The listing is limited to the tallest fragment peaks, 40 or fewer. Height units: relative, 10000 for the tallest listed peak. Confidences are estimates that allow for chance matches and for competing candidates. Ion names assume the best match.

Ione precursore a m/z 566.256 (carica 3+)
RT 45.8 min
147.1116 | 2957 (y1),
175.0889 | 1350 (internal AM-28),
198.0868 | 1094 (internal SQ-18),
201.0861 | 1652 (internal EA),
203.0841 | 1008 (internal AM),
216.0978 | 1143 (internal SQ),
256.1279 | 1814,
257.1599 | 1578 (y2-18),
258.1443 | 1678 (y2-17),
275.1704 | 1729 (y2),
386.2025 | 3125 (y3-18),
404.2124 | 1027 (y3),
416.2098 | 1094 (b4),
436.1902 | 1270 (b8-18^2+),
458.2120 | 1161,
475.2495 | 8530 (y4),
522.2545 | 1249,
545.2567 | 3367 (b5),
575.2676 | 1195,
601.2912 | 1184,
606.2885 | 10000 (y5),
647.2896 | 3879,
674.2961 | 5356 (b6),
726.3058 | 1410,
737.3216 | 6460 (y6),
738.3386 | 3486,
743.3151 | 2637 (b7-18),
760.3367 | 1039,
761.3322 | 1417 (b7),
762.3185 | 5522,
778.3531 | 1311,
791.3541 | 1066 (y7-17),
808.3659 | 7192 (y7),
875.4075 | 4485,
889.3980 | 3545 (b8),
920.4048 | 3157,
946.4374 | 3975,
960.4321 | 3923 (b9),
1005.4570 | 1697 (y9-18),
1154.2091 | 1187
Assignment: KSEAEESQAMMAEQK
Assignment confidence: secure
Modified residues: none | Monoisotopic mass: 1695.7444 Da | Backbone bonds with an ion: 11 of 14 | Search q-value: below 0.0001 | Source protein: DUF4340 domain-containing protein (B9G79_13480, A0A1Z3NAN2) | Location: 311-325 | Measured neutral mass: 1695.746 Da | Residues whose order the peaks leave open: K1-A4

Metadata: The sample: organism: Bdellovibrio bacteriovorus; material: cells; extract: whole cell extract; method: Q Exactive, HCD, 120 min gradient. Protease for the digest: trypsin. Acquired with HCD fragmentation.